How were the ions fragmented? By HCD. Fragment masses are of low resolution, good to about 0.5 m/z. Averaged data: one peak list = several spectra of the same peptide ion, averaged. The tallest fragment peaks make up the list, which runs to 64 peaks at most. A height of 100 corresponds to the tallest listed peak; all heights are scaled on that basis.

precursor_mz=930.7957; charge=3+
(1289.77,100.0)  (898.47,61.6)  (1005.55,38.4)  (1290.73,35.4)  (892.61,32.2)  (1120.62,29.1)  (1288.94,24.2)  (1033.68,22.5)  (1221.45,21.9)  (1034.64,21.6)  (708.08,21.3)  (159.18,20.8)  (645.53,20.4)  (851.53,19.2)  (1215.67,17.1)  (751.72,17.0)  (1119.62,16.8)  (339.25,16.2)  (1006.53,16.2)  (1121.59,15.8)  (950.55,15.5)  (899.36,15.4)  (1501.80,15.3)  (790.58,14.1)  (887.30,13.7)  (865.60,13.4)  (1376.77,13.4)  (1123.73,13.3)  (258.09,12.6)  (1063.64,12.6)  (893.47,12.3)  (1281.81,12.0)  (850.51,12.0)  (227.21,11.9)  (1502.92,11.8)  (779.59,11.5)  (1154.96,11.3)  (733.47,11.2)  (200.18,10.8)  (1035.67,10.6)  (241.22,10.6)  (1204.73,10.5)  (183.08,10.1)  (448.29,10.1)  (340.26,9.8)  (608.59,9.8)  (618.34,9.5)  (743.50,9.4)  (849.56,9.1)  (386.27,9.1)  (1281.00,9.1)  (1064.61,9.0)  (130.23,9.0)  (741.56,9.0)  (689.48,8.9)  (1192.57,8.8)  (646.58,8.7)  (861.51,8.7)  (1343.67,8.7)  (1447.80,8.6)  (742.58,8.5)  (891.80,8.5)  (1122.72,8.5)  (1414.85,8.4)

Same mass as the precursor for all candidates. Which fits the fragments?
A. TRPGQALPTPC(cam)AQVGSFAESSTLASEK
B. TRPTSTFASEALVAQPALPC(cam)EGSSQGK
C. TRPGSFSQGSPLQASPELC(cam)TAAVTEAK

TRPGSFSQGSPLQASPELC(cam)TAAVTEAK, choice C.

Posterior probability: 0.99
Peaks accounted for: 448.29 is y4, 618.34 is y6, 689.48 is y7, 790.58 is y8, 950.55 is y9, 1063.64 is y10, 1192.57 is y11, 1289.77 is y12, 645.53 is y12^2, 1376.77 is y13, 1447.80 is y14, 258.09 is b2, 733.47 is b7, 861.51 is b8, 1005.55 is b10, 1215.67 is b12, 608.59 is b12^2, 1343.67 is b13, 1414.85 is b14, 708.08 is b14^2, 1501.80 is b15, 751.72 is b15^2, 200.18 is y2-18, 779.59 is y15-18^2, 241.22 is b2-17, 1006.53 is b10 M+1, 1064.61 is y10 M+1, 1290.73 is y12 M+1, 1502.92 is b15 M+1